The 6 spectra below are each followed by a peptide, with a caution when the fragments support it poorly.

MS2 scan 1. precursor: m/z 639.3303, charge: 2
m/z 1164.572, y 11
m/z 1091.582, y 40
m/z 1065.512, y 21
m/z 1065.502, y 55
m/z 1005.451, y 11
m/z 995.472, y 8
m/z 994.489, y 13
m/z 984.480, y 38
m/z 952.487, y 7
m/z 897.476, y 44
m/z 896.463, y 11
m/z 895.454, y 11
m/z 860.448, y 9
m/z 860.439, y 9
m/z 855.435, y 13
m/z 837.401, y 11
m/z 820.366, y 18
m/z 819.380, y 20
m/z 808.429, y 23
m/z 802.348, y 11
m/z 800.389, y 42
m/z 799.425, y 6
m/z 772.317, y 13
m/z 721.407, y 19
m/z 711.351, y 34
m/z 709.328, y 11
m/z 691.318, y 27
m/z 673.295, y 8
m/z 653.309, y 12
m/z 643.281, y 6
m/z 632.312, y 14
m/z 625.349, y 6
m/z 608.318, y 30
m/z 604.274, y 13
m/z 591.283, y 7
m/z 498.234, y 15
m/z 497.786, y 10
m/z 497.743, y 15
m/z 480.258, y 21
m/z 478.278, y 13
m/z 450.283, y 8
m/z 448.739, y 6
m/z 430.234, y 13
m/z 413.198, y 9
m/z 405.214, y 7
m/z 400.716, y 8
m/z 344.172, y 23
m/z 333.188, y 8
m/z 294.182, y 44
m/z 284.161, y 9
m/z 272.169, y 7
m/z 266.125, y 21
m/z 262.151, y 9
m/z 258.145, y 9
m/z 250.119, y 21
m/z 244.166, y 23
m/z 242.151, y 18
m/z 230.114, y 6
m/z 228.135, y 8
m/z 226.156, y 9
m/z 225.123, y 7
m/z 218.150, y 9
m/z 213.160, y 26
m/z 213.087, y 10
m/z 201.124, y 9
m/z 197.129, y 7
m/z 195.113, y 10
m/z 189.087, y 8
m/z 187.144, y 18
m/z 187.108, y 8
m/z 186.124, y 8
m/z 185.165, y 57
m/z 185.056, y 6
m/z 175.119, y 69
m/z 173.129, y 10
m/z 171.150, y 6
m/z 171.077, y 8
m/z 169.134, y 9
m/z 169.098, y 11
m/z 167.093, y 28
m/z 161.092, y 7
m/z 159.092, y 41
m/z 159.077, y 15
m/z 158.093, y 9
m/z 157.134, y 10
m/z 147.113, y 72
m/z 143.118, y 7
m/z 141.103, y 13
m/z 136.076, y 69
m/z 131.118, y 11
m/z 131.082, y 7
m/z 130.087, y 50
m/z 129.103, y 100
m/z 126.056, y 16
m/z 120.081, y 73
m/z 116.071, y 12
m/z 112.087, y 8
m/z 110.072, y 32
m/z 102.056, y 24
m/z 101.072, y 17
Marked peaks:
147.113: y1 +K
294.182: y2 +F
653.309: y5 +TEE
800.389: y6 +F
1065.502: y8 +AH(cam)
1164.572: y9 +V
213.160: b2 +LV
478.278: b4 +AH(cam)
625.349: b5 +F
855.435: b7 +TE
984.480: b8 +E
129.103: y1-18
130.087: y1-17
405.214: y3-18
185.165: a2
450.283: a4
413.198: internal-AH(cam)F
102.056: imm(E)
110.072: imm(H)
120.081: imm(F)
Peptide call: LVAH(cam)FTEEFK
Posterior probability: 75%
Alternatives: none

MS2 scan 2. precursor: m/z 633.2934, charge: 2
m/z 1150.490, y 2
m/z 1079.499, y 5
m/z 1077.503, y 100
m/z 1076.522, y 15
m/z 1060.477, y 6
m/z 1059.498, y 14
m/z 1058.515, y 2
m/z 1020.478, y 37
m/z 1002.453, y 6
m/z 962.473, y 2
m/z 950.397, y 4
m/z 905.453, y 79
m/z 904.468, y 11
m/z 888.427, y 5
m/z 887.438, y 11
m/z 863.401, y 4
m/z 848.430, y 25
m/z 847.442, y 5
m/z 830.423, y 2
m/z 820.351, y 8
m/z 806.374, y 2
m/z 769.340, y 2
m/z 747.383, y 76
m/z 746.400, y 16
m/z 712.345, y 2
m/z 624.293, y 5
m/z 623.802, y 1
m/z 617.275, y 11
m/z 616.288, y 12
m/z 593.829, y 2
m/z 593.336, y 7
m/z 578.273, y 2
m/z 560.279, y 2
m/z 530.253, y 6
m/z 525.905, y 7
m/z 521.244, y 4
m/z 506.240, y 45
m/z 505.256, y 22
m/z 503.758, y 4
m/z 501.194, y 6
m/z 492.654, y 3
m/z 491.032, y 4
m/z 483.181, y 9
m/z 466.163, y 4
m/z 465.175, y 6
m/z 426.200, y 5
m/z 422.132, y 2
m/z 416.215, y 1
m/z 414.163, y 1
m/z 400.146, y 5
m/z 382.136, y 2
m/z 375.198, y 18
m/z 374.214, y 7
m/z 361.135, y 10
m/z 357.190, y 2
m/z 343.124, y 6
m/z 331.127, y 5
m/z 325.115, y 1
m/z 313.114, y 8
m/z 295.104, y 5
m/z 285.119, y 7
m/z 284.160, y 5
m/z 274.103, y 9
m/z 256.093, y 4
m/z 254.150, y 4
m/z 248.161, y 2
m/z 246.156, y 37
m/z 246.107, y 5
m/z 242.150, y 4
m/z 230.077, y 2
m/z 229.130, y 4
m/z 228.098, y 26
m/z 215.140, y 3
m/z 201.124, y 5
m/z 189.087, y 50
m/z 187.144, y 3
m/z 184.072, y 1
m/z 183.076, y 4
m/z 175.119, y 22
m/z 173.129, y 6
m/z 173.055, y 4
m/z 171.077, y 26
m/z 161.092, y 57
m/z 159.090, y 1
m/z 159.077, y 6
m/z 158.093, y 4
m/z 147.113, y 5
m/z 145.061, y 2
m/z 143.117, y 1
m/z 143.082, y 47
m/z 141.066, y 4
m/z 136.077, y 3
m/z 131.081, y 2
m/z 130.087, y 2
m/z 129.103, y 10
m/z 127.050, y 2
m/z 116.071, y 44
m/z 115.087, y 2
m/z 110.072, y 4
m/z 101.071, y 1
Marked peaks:
175.119: y1 +R
246.156: y2 +A
375.198: y3 +Q(deam)
506.240: y4 +M
747.383: y6 +LQ
848.430: y7 +T
905.453: y8 +G
1020.478: y9 +D
1077.503: y10 +G
189.087: b2 +ST
246.107: b3 +G
361.135: b4 +D
158.093: y1-17
229.130: y2-17
357.190: y3-18
617.275: y5-17
830.423: y7-18
887.438: y8-18
888.427: y8-17
1059.498: y10-18
1060.477: y10-17
530.253: y10-18^2
171.077: b2-18
228.098: b3-18
343.124: b4-18
400.146: b5-18
501.194: b6-18
161.092: a2
624.293: precursor-18^2
131.081: internal-TG-28
141.066: internal-TG-18
145.061: internal-GD-28
159.077: internal-TG
173.055: internal-GD
187.144: internal-TL-28
215.140: internal-TL
230.077: internal-GDG
242.150: internal-LQ
256.093: internal-TGD-18
274.103: internal-TGD
331.127: internal-TGDG
101.071: imm(Q)
Peptide call: STGDGTLQMQ(deam)AR
Posterior probability: 85%
Alternatives: STGDGTLQ(deam)MQAR 15%
Positional isomers that this scan does not fully resolve.
Explained intensity: 68%
Residues whose order the peaks leave open: S1-T2, L7-Q8

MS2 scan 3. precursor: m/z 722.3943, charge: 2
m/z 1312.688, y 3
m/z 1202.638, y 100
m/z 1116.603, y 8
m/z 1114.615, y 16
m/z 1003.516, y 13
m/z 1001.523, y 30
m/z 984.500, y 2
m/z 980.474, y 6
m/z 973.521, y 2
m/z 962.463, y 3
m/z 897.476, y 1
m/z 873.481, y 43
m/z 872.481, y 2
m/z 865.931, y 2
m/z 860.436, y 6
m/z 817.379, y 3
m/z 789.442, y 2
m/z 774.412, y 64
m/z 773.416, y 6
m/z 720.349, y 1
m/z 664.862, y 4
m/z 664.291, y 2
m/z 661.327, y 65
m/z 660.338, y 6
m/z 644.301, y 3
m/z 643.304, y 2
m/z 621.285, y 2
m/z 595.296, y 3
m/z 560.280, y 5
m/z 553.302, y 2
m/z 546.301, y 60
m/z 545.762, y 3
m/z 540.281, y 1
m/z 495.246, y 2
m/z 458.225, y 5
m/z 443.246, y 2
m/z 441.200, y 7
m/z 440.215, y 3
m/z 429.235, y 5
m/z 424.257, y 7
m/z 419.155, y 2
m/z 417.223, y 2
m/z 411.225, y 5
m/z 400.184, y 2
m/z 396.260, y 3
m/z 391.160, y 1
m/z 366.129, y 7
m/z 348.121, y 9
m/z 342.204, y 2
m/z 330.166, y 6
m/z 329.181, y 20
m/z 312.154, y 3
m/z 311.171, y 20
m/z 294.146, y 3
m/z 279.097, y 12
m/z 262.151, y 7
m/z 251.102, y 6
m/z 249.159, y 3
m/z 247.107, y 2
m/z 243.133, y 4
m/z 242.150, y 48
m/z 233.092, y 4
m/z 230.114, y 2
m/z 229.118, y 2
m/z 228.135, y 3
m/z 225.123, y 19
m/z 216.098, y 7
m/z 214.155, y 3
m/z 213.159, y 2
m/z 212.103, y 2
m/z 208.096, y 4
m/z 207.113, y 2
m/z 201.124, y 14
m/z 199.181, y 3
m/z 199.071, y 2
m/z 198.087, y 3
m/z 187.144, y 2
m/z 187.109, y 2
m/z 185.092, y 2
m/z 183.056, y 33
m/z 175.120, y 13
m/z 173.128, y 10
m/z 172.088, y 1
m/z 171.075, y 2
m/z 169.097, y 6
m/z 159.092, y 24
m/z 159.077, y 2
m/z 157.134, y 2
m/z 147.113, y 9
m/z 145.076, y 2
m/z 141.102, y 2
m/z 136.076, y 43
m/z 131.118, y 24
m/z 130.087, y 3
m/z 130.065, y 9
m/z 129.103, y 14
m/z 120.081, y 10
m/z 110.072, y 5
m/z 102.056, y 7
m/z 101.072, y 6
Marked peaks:
175.120: y1 +R
262.151: y2 +S
546.301: y5 +GNI
661.327: y6 +N(deam)
774.412: y7 +L
873.481: y8 +V
1202.638: y11 +SLE
242.150: b2 +IQ
329.181: b3 +S
644.301: y6-17
1312.688: y12-18
225.123: b2-17
311.171: b3-18
312.154: b3-17
424.257: b4-18
553.302: b5-18
214.155: a2
173.128: internal-SL-28
198.087: internal-QS-18
201.124: internal-SL
213.159: internal-VL
216.098: internal-QS
228.135: internal-NI
229.118: internal-EV
243.133: internal-LE
330.166: internal-SLE
342.204: internal-LEV
400.184: internal-LN(deam)GN
429.235: internal-SLEV
458.225: internal-QSLE
101.072: imm(Q)
102.056: imm(E)
Peptide call: IQSLEVLN(deam)GNISR
Posterior probability: 99%
Alternatives: none
Explained intensity: 57%
Residues whose order the peaks leave open: I1-Q2, L4-E5, G9-I11

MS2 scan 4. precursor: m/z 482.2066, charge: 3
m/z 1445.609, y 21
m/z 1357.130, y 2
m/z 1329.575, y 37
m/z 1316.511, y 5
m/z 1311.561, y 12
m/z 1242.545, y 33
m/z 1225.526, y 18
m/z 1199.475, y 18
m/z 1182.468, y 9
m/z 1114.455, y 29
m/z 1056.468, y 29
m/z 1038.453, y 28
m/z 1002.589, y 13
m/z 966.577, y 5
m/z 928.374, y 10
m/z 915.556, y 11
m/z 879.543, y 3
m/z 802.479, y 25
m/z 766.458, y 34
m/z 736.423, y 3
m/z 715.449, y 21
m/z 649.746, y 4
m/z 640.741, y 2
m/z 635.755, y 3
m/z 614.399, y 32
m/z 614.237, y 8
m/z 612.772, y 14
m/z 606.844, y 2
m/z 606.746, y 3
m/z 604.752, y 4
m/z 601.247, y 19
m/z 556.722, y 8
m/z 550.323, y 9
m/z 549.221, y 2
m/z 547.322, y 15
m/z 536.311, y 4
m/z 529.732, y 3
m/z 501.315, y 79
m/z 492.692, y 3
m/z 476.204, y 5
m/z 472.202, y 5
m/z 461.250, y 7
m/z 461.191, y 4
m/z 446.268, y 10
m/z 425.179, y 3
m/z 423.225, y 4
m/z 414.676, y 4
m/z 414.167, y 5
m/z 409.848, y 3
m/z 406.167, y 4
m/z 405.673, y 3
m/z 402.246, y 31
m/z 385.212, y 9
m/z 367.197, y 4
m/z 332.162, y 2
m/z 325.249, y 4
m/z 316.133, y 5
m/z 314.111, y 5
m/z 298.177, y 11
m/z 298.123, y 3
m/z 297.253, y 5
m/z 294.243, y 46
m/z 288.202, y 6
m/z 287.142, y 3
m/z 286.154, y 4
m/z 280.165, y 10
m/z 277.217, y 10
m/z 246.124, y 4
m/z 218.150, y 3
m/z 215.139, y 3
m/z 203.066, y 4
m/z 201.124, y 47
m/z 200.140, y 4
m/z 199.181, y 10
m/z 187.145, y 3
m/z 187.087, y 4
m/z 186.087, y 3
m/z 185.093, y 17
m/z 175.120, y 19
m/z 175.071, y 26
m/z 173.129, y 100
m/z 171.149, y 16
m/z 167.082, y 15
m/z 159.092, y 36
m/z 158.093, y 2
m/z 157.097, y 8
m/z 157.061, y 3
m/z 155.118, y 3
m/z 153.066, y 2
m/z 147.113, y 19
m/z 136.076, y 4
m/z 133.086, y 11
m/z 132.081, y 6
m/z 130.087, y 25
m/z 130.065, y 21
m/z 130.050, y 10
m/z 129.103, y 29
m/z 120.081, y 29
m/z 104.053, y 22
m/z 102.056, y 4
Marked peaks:
147.113: y1 +K
218.150: y2 +A
461.250: y4 +GW
1056.468: y9
1242.545: y10 +W
1329.575: y11 +S
203.066: b2 +DS
129.103: y1-18
130.087: y1-17
200.140: y2-18
201.124: y2-17
405.673: y7-18^2
406.167: y7-17^2
1038.453: y9-18
1225.526: y10-17
612.772: y10-18^2
1311.561: y11-18
175.071: a2
476.204: precursor-18^3
102.056: imm(E)
159.092: imm(W)
Peptide call: DSWVESLEGWAK + a calcium ion in place of two protons (+37.947 Da) (site open)
Posterior probability: 90%
Alternatives: none

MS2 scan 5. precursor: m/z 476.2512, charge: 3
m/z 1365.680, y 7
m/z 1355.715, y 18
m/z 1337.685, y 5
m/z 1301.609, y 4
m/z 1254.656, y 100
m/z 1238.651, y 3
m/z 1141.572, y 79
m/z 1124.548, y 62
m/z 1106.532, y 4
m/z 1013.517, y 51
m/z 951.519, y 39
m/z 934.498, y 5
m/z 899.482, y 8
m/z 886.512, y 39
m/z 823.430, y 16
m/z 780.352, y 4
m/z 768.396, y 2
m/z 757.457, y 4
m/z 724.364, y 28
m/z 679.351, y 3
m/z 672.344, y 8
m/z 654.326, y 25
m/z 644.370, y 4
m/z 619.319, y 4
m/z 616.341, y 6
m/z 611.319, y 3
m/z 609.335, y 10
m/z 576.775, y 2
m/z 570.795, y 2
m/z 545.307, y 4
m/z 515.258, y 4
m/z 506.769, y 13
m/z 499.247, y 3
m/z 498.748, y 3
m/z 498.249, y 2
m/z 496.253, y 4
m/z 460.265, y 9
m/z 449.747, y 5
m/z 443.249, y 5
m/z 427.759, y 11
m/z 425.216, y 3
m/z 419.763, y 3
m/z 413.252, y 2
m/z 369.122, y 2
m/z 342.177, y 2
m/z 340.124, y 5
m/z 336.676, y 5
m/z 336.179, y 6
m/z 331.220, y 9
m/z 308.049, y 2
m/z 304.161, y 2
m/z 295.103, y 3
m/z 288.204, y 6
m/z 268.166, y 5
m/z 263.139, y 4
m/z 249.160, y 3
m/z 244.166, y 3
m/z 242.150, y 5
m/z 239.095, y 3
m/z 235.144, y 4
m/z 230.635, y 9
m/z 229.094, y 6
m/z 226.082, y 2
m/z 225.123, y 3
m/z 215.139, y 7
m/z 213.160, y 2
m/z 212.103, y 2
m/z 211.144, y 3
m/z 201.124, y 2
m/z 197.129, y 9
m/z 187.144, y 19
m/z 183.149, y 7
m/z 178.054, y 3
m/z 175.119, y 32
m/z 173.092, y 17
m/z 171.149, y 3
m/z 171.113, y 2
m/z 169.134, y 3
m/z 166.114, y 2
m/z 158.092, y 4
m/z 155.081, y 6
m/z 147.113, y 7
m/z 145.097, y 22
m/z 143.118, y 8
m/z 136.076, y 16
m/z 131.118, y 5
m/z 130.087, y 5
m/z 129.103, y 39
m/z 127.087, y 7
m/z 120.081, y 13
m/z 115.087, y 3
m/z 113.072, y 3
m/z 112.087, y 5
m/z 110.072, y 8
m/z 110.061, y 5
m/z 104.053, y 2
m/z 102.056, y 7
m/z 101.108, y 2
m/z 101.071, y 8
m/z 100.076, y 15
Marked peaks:
175.119: y1 +R
331.220: y2 +R
166.114: y2^2
460.265: y3 +E
230.635: y3^2
672.344: y5 +PN(deam)
336.676: y5^2
1013.517: y8 +NNL
1141.572: y9 +Q
1254.656: y10 +L
1355.715: y11 +T
173.092: b2 +AT
158.092: y1-17
654.326: y5-18
768.396: y6-17
498.249: y8-18^2
498.748: y8-17^2
1124.548: y9-17
619.319: y10-17^2
1337.685: y11-18
155.081: b2-18
268.166: b3-18
145.097: a2
183.149: internal-LP-28
187.144: internal-TL-28
197.129: internal-TL-18
211.144: internal-LP
215.139: internal-TL
229.094: internal-NN
242.150: internal-LQ
342.177: internal-NNL
101.071: imm(Q)
102.056: imm(E)
112.087: imm(R-17)
499.247: y8-17^2 isotope
Peptide call: ATLQNNLPN(deam)ERR
Posterior probability: 95%
Alternatives: none
Explained intensity: 56%
Residues whose order the peaks leave open: N5-L7, P8-N9

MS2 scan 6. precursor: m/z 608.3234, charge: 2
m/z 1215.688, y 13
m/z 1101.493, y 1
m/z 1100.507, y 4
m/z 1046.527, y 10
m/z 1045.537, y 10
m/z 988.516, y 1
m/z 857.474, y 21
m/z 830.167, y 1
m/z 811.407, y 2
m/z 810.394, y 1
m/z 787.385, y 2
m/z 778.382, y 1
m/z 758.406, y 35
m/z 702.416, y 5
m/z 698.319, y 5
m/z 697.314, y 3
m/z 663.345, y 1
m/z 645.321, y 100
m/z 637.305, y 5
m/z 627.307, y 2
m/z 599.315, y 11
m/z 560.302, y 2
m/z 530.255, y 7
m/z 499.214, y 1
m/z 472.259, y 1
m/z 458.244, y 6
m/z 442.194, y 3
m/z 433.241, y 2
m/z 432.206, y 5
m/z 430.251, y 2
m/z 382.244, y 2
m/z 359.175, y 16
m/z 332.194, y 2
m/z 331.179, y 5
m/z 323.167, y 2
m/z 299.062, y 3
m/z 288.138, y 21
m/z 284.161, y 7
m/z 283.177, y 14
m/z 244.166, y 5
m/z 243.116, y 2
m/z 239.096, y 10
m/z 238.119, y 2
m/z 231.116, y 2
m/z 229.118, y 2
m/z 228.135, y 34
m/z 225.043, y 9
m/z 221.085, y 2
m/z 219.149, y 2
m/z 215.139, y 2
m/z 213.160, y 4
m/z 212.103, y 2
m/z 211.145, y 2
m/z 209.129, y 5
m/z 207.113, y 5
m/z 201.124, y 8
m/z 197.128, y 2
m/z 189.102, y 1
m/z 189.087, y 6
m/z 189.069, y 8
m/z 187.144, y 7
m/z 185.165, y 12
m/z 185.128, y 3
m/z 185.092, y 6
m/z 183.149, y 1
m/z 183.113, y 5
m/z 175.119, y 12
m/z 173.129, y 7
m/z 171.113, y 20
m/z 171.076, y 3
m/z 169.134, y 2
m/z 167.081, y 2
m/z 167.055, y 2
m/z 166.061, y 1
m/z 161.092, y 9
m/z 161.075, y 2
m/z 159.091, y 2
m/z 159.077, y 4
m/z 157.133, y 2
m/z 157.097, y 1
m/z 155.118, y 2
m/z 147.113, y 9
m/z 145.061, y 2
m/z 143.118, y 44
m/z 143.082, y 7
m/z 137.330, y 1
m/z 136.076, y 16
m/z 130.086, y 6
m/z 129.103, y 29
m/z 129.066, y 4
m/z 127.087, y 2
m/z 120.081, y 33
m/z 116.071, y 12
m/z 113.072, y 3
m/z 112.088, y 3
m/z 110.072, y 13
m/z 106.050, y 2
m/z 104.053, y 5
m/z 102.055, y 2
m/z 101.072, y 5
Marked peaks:
147.113: y1 +K
332.194: y3 +QG
433.241: y4 +T
645.321: y6 +PS(fo)
323.167: y6^2
758.406: y7 +I
857.474: y8 +V
988.516: y9 +M
1045.537: y10 +G
171.113: b2 +AV
228.135: b3 +G
359.175: b4 +M
458.244: b5 +V
129.103: y1-18
130.086: y1-17
530.255: y5-18
627.307: y6-18
143.118: a2
331.179: a4
430.251: a5
599.315: precursor-18^2
157.097: internal-VG
161.075: internal-GM-28
183.149: internal-IP-28
185.165: internal-VI-28
189.069: internal-GM
211.145: internal-IP
213.160: internal-VI
231.116: internal-MV
288.138: internal-VGM
442.194: internal-PS(fo)TQ
499.214: internal-PS(fo)TQG
101.072: imm(Q)
104.053: imm(M)
Peptide call: AVGMVIPS(fo)TQGK
Posterior probability: 85%
Alternatives: none
Explained intensity: 57%
Residues whose order the peaks leave open: A1-V2, P7-S8, Q10-G11

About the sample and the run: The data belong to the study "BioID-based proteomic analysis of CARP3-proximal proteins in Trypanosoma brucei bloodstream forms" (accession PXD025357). Sample origin: Trypanosoma brucei. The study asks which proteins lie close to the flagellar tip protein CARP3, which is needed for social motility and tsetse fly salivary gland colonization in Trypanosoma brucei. The enzyme used for digestion was trypsin. The peptides were measured on Q Exactive. Processing: isotope clusters collapsed and converted to charge 1; other peaks left as measured.